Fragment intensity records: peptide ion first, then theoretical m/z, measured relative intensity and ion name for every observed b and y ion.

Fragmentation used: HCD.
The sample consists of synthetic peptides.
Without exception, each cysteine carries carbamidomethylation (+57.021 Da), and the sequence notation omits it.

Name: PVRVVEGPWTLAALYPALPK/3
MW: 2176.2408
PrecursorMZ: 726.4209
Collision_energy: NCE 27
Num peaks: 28
147.113 5 y1
197.128 4 b2
244.166 56 y2
353.230 7 b3
357.250 9 y3
417.745 10 b8++
452.298 4 b4
510.785 28 b9++
525.340 67 y5
551.366 10 b5
561.309 82 b10++
617.851 28 b11++
653.369 59 b12++
680.409 29 b6
688.403 91 y6
688.888 50 b13++
737.430 16 b7
745.430 11 b14++
801.487 69 y7
826.962 4 b15++
872.524 100 y8
943.561 88 y9
1020.562 16 b9
1056.645 20 y10
1121.610 20 b10
1157.693 7 y11
1234.694 6 b11
1376.769 5 b13

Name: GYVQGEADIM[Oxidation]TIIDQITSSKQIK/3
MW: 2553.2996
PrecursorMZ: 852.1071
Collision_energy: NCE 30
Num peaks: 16
147.113 25 y1
221.092 95 b2
320.160 45 b3
448.219 11 b4
603.382 13 y5
630.862 11 y11++
791.462 34 y7
811.445 26 y14++
925.501 24 y16++
961.019 21 y17++
1032.605 26 y9
1054.051 100 y19++
1118.080 28 y20++
1147.632 26 y10
1260.716 40 y11
1474.848 19 y13

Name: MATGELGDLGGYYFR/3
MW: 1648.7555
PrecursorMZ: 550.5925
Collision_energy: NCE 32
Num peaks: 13
175.119 14 y1
243.129 3 y3++
322.187 14 y2
324.661 10 y4++
485.251 54 y3
490.197 2 b5
648.314 18 y4
705.336 39 y5
762.357 100 y6
775.329 3 b8
875.441 5 y7
1002.456 2 b11
1047.489 3 y9

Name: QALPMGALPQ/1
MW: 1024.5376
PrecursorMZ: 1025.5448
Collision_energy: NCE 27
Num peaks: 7
147.076 6 y1
244.129 100 y2
313.187 4 b3
357.213 30 y3
410.240 3 b4
713.365 8 y7
782.423 28 b8

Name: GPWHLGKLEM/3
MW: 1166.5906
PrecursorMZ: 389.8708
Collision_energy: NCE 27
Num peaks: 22
150.058 43 y1
155.081 21 b2
239.614 6 b4++
279.101 2 y2
296.156 8 b5++
341.161 3 b3
345.696 8 y6++
388.714 4 b7++
392.185 4 y3
414.226 47 y7++
445.256 6 b8++
478.220 12 b4
507.265 100 y8++
509.777 8 b9++
520.280 5 y4
555.792 16 y9++
577.301 45 y5
591.304 7 b5
648.325 4 b6
690.385 39 y6
776.420 4 b7
827.444 16 y7

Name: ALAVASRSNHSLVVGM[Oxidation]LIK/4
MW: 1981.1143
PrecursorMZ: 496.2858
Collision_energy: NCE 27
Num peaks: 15
147.113 8 y1
185.128 27 b2
256.166 4 b3
260.197 4 y2
543.303 7 y15+++
547.789 4 b11++
576.326 19 y16+++
577.338 10 y5
600.005 100 y17+++
604.331 4 b12++
637.700 10 y18+++
676.406 13 y6
775.475 10 y7
814.451 9 y15++
888.559 5 y8

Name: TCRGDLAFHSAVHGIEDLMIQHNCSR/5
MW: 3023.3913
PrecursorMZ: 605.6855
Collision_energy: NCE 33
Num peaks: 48
175.119 38 y1
225.099 9 y5+++
262.151 9 y2
295.621 7 b5++
337.145 37 y5++
352.163 8 b6++
387.682 5 b7++
401.175 4 y6++
422.182 25 y3
457.717 17 y7++
484.898 30 b13+++
503.905 50 b14+++
523.237 18 y8++
529.745 20 b9++
536.225 69 y4
570.600 16 y14+++
573.261 22 b10++
579.779 19 y9++
584.614 10 b16+++
590.235 51 b5
608.780 41 b11++
622.957 100 b17+++
637.292 20 y10++
656.312 18 y17+++
658.314 54 b12++
660.651 12 b18+++
673.283 83 y5
701.814 38 y11++
701.999 10 y18+++
703.319 26 b6
704.331 13 b19+++
726.844 11 b13++
755.354 26 b14++
758.356 10 y12++
774.356 43 b7
786.867 24 y13++
801.342 52 y6
812.395 5 y21+++
855.396 11 y14++
904.930 4 y15++
914.426 22 y7
921.425 33 b8
933.931 14 b17++
940.449 6 y16++
990.473 18 b18++
1045.467 11 y8
1055.994 8 b19++
1315.621 4 b12

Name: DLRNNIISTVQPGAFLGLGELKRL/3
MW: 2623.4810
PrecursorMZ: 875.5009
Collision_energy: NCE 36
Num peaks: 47
132.102 2 y1
229.118 3 b2
288.203 11 y2
307.156 5 b5++
358.227 5 y6++
363.698 36 b6++
385.219 3 b3
414.769 5 y7++
416.298 8 y3
420.240 38 b7++
443.279 16 y8++
463.756 8 b8++
499.262 2 b4
499.821 12 y9++
514.280 5 b9++
529.382 15 y4
563.814 4 b10++
573.356 11 y10++
608.874 6 y11++
613.305 24 b5
627.844 3 b11++
637.385 5 y12++
658.425 6 y5
676.370 2 b12++
685.911 89 y13++
704.881 2 b13++
715.446 49 y6
726.389 73 b6
740.399 4 b14++
749.941 2 y14++
799.475 1 y15++
813.934 2 b15++
828.530 16 y7
839.473 48 b7
870.476 1 b16++
885.552 100 y8
926.505 18 b8
955.528 2 b18++
998.636 40 y9
1027.553 32 b9
1126.621 41 b10
1145.704 26 y10
1216.741 8 y11
1254.680 53 b11
1273.763 14 y12
1370.815 65 y13
1498.874 1 y14

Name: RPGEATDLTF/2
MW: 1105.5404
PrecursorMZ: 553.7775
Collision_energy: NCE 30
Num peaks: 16
166.086 92 y1
254.161 6 b2
256.135 1 b5++
267.134 67 y2
306.659 1 b6++
311.183 1 b3
364.172 15 b7++
380.218 1 y3
420.714 16 b8++
440.225 5 b4
471.238 53 b9++
511.262 5 b5
612.310 7 b6
727.337 100 b7
840.421 85 b8
941.469 47 b9